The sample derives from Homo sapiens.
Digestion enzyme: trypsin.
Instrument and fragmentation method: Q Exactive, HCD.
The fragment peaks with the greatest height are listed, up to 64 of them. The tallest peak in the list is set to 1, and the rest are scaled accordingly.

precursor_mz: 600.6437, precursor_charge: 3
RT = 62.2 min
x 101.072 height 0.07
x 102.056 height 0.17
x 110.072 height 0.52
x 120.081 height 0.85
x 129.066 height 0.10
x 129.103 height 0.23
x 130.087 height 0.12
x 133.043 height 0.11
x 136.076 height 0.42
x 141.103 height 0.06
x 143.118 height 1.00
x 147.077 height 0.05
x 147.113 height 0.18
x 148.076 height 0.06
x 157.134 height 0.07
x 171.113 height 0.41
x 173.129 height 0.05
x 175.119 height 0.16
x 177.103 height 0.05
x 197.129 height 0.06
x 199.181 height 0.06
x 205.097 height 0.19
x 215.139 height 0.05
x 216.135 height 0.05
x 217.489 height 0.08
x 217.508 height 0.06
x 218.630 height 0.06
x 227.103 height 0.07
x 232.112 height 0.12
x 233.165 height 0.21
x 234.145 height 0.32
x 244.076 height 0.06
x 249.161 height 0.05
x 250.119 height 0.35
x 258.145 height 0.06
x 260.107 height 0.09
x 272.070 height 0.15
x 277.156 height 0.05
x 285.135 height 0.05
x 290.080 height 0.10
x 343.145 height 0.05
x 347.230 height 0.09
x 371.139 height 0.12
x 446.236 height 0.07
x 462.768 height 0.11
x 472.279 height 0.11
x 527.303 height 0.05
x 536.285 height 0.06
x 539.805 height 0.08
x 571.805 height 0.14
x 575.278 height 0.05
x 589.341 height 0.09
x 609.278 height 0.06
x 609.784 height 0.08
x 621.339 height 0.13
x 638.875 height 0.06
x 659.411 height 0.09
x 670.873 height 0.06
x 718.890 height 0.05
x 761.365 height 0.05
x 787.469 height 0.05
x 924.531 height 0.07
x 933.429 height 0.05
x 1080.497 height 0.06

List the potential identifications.
#1 GLEC[Carbamidomethyl]VVAM[Oxidation]HQAQLISK (99%)

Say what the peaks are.
| m/z | ion |
|---|---|
| 147.113 | y1 |
| 234.145 | y2 |
| 347.230 | y3 |
| 659.411 | y6 |
| 787.469 | y7 |
| 924.531 | y8 |
| 462.768 | y8++ |
| 536.285 | y9++ |
| 571.805 | y10++ |
| 621.339 | y11++ |
| 670.873 | y12++ |
| 171.113 | b2 |
| 129.103 | y1-H2O |
| 130.087 | y1-NH3 |
| 216.135 | y2-H2O |
| 539.805 | y10-CH4SO++ |
| 589.341 | y11-CH4SO++ |
| 638.875 | y12-CH4SO++ |
| 143.118 | a2 |
| 101.072 | imm(Q) |
| 102.056 | imm(E) |
| 110.072 | imm(H) |
| 133.043 | imm(C(cam)) |

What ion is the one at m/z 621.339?
It is y11++ at m/z 621.339: the last 11 residues (VAMHQAQLISK), charge 2+.

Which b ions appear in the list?
b2.

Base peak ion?
The m/z 143.118 peak is a2, meaning the first 2 residues (GL), charge 1+, minus CO.